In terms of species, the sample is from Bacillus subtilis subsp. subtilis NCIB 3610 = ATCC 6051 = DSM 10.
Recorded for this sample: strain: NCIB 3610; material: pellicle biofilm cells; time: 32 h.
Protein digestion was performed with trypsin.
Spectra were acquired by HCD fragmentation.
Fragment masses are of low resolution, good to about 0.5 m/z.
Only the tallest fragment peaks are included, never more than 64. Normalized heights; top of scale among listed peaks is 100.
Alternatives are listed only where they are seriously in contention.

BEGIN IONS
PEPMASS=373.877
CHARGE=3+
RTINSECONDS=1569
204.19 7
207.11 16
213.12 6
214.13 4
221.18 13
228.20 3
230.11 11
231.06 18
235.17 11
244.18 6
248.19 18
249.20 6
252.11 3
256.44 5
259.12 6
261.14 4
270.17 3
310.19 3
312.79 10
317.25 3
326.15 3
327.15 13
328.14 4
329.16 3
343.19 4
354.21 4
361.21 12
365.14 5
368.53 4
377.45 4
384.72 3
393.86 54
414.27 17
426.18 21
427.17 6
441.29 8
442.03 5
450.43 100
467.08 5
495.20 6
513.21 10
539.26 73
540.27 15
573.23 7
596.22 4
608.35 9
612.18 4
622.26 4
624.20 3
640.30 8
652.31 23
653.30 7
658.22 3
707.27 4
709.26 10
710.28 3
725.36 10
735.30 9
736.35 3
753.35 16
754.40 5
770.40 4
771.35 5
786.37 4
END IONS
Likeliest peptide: GYLGRPDLTK (very strong)
Modifications: none
Molecular formula: C50H82N14O15
Calculated mass: 1118.6084 Da
Matched intensity: 35%
Cleavages seen: 5 of 9
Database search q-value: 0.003
Taxon: Bacillus subtilis
Residues the ladder does not order: G1-Y2, G4-R5, P6-D7, T9-K10
Matched peaks:
b2: 221.18
y2-H2O: 230.11
y2-NH3: 231.06
y2: 248.19
y3: 361.21
y7²⁺: 393.86
y8²⁺: 450.43
y5: 573.23
y7: 786.37